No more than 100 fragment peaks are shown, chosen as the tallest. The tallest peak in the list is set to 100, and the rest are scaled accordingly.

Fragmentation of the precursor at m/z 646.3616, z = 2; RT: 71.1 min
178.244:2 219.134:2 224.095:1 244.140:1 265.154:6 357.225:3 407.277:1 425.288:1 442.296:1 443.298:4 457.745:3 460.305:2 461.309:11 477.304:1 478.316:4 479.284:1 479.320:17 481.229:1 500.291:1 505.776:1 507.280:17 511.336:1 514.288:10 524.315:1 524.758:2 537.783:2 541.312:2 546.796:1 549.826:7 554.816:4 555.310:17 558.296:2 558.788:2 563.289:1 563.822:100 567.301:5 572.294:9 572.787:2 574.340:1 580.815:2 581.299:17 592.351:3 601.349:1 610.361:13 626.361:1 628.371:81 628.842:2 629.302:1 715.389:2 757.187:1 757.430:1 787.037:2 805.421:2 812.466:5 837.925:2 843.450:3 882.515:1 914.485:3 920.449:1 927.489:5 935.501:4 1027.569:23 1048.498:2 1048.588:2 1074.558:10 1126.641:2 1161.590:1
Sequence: SRIPFNQALVF, probability 0.99
Monoisotopic mass: 1290.7085 Da; Precursor error: +0.1 ppm; Share of listed intensity explained: 41%; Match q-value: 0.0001; Protein: Probable ATP-dependent RNA helicase DDX20 (DDX20, Q9UHI6); Protein positions: 305-315; Species: Homo sapiens; Observed mass: 1290.709 Da
Ion assignments: [(244.140, "b2"), (265.154, "y2"), (357.225, "b3"), (457.745, "b8^2"), (505.776, "b9-NH3^2"), (514.288, "b9^2"), (554.816, "b10-H2O^2"), (555.310, "b10-NH3^2"), (563.822, "b10^2"), (601.349, "b5"), (715.389, "b6"), (843.450, "b7"), (914.485, "b8"), (935.501, "y8"), (1027.569, "b9"), (1048.588, "y9"), (1126.641, "b10")]

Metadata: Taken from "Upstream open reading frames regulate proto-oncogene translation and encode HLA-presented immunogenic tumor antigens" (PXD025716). The analysed material came from Homo sapiens. Immunopeptidome study searching for HLA class I ligands derived from upstream open reading frames (uORFs) in malignant and benign tissues to find tumor-associated antigens. This deposit holds only benign CD34-enriched hematopoietic progenitor cells from five donors, each measured in 3 to 5 technical replicate injections. Experimental condition: material: CD34-enriched hematopoietic progenitor cells from mobilized blood; clinical group: benign (no hematological malignancy); extract: HLA class I peptides (W6/32 immunoaffinity); method: nano-LC-MS/MS, Orbitrap Fusion Lumos, CID, positive. Was there a digestion step? No, the peptides were measured without protease treatment. Frag. method: CID.